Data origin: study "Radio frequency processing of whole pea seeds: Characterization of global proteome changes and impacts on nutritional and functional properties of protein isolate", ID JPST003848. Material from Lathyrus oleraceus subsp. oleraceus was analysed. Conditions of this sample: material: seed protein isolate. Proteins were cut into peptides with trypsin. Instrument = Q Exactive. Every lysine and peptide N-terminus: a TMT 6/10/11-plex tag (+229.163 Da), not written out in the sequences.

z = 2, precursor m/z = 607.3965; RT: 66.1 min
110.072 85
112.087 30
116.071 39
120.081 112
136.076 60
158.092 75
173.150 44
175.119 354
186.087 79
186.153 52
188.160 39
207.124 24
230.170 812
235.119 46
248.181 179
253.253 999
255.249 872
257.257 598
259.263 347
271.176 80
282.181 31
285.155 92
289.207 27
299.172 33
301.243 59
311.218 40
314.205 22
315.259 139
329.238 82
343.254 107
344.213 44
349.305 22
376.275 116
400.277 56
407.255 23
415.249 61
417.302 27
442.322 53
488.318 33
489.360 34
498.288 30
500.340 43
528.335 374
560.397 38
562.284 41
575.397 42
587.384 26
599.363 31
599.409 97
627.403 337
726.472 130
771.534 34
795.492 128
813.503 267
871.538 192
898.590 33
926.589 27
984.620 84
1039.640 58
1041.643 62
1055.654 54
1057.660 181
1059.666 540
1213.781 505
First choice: IGQVVSLLR (0.99)
Monoisotopic mass: 1212.7757 Da | Explained intensity: 42% | Cleavages seen: 8 of 8 | Source protein: 2-hydroxyacyl-CoA lyase (KIW84_011343, A0A9D5BAV7) | Residues: 204-212 | Residues whose order the peaks leave open: none
Assignments:
ion	m/z
tag ion	230.170
precursor+	1213.781
b_3+	528.335
y_1+	175.119
b_4+	627.403
b_6+	813.503
y_8+	871.538
a_1+	315.259
b_5+	726.472
b_6-H2O+	795.492
b_1+	343.254
a_4+	599.409
internal-GQV	285.155
y_2-NH3+	271.176
y_1-NH3+	158.092
b_2+	400.277
a_3+	500.340
a_7+	898.590
y_4+	488.318
immonium R-NH3	112.087
b_7+	926.589
y_5+	587.384
internal-SLL	314.205